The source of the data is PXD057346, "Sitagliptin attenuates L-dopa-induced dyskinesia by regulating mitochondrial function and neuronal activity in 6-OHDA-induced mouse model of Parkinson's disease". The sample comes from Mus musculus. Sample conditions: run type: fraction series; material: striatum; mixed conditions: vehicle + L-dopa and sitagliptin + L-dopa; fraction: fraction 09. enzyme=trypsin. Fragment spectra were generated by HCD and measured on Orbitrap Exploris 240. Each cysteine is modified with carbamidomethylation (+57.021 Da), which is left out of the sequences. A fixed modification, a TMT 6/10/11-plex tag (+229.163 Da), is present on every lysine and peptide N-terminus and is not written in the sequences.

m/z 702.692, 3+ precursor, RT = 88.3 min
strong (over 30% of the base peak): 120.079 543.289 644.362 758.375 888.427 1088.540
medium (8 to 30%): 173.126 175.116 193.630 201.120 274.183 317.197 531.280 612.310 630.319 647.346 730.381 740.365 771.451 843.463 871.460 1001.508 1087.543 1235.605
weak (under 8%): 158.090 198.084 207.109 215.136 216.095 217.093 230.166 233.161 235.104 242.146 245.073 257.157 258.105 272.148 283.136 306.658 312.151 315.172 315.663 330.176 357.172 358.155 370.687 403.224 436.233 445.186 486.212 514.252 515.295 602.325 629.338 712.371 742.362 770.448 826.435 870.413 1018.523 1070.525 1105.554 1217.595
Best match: SPESQLFSIEDIQEVR
Conf.: firm
Molecular formula: C89[13C]4H149N22[15N]O32 | Explained intensity: 88% | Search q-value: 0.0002 | Source protein: 1-phosphatidylinositol 4,5-bisphosphate phosphodiesterase delta-1 (Plcd1, Q8R3B1) | Protein's organism: Mus musculus | Neutral mass: 2105.054 Da | Residues whose order the peaks leave open: P2-E3, E10-D11
Fragment annotation: 120.079: F immonium, 158.090: y1-NH3, 173.126: internal SI-CO, 175.116: y1, 198.084: internal SQ-H2O, 201.120: internal SI, 207.109: internal FS-CO, 216.095: internal SQ, 217.093: internal FS-H2O, 230.166: intact tag, 235.104: internal FS, 242.146: internal QL, 245.073: internal ED, 257.157: y2-NH3, 258.105: internal QE, 274.183: y2, 317.197: b1, 357.172: internal DIQ, 358.155: internal IED, 403.224: y3, 445.186: internal SIED, 486.212: internal EDIQ, 514.252: y4-NH3, 515.295: a3, 531.280: y4, 543.289: b3, 602.325: a4, 612.310: b4-H2O, 630.319: b4, 644.362: y5, 730.381: a5, 740.365: b5-H2O, 742.362: y6-NH3, 758.375: b5, 843.463: a6, 870.413: y7-H2O, 871.460: b6, 888.427: y7, 1001.508: y8, 1018.523: b7, 1070.525: y9-H2O, 1087.543: b8-H2O, 1088.540: y9, 1105.554: b8, 1217.595: y10-H2O, 1235.605: y10